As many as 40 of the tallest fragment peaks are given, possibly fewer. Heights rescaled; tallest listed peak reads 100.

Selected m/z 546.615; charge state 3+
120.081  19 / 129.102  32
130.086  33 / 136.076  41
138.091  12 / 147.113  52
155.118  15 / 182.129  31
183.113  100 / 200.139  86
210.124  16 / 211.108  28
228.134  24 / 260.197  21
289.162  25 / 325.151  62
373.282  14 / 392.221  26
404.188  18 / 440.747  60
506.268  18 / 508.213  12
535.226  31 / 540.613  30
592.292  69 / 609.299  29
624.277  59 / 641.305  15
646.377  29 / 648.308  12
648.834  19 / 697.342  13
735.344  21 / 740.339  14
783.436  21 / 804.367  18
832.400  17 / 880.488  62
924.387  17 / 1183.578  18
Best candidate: QVNLGDMPHSADILK
ID confidence: almost certain
Modifications: none
Monoisotopic mass: 1636.8243 Da
Matched intensity: 68%
Precursor neutral mass: 1636.823 Da
Residues the ladder does not order: Q1-V2, G5-D6, S10-D12
What each peak is: a2 = 200.139; y11++ = 592.292; b3-NH3 = 325.151; y8 = 880.488; y8++ = 440.747; b12-H2O++ = 624.277; y1 = 147.113; y1-NH3 = 130.086; y1-H2O = 129.102; precursor-H2O+++ = 540.613; y6 = 646.377; b6-H2O = 609.299; b2-NH3 = 211.108; y7++ = 392.221; b2 = 228.134; y7 = 783.436; y2 = 260.197; y12++ = 648.834; y9++ = 506.268; y11 = 1183.578; b2-H2O = 210.124; b7-H2O = 740.339; y3 = 373.282; y13-NH3++ = 697.342; internal-PHSAD = 508.213

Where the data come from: Source organism: Methylocystis hydrogenophila. Sample details: strain: SC2; material: cells. Digestion: trypsin. MS instrument: Q Exactive.